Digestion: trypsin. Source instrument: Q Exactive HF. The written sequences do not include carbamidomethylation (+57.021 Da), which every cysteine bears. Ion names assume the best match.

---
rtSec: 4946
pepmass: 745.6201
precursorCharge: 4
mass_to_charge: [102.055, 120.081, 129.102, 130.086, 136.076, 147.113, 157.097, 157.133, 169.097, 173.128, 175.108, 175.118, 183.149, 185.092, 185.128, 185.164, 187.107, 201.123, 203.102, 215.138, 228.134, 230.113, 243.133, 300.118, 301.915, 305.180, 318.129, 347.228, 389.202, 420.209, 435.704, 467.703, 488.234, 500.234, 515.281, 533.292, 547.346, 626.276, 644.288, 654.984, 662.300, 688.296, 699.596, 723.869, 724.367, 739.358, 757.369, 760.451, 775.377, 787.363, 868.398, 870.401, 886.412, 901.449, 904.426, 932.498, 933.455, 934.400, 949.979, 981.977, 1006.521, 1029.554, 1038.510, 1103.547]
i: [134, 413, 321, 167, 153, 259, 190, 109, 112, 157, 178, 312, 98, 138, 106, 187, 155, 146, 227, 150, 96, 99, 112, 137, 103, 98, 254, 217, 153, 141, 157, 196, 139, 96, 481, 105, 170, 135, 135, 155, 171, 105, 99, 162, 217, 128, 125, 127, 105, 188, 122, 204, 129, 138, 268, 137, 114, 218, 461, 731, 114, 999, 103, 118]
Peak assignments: y1 +K at 147.113, y3 +TV at 347.228, y5 +SI at 547.346, y7 +NV at 760.451, y9 +GD at 932.498, y10 +P at 1029.554, y10^2 at 515.281, y17^2 at 933.455, y18^2 +P at 981.977, y18^3 at 654.984, y19^2 +L at 1038.510, b2 +TT at 203.102, b3 +D at 318.129, b7 at 662.300, b8 +I at 775.377, b9 +E at 904.426, y1-18 at 129.102, y1-17 at 130.086, y17-64^2 at 901.449, y18-64^2 at 949.979, y19-64^2 at 1006.521, b2-18 at 185.092, b3-18 at 300.118, b5-18 at 500.234, b7-18 at 644.288, b8-18 at 757.369, b9-18 at 886.412, a2 at 175.108, int VS-18 at 169.097, int VT-28 at 173.128, int VS at 187.107, int VT at 201.123, int IT at 215.138, int IE at 243.133, int PEGKEM(ox) at 688.296, immonium E at 102.055
Interpretation: TTDVTGSIELPEGKEM(ox)VM(ox)PGDNVSITVK - 0.90
Modifications: oxidation on M16 and oxidation on M18; Molecular formula: C125H211N31O48S2; Theoretical neutral mass: 2978.4464 Da; Intensity explained: 63%; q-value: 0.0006